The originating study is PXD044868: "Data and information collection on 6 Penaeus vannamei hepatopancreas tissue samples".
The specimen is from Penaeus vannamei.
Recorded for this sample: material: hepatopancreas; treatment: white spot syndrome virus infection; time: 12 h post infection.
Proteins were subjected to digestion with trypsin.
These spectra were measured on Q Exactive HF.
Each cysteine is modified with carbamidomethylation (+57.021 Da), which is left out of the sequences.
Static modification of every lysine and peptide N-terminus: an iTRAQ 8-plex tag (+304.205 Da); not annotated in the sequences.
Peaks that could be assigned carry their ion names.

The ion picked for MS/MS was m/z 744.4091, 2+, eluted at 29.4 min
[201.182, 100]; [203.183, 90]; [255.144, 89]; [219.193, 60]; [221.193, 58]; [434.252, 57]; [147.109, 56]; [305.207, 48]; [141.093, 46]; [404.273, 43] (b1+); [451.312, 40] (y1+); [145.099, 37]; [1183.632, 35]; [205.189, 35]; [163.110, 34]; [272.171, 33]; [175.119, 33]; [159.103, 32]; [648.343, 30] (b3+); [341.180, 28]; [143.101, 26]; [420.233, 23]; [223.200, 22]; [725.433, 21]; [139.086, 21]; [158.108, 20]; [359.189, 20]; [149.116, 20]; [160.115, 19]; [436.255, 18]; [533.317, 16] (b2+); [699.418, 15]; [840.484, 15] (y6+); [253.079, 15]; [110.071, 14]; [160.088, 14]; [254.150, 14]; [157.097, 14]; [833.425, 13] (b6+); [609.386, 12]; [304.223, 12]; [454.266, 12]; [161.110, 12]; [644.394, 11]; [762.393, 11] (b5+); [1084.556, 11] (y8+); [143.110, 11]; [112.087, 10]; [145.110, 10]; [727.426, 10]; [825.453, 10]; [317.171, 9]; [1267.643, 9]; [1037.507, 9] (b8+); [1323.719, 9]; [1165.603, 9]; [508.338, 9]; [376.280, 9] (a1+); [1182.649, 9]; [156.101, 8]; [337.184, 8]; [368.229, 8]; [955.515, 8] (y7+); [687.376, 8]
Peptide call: VEDGGAGFK - 90%
Mods: only the fixed ones
Molecular formula: C52[13C]14H106N16[15N]2O20
Calculated monoisotopic mass: 1486.8241 Da
Bonds covered: 6 of 8
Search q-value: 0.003
Source protein: Alpha glucosidase (C7M84_014136, A0A423SUA5)
Protein's organism: Penaeus vannamei
Observed mass: 1486.804 Da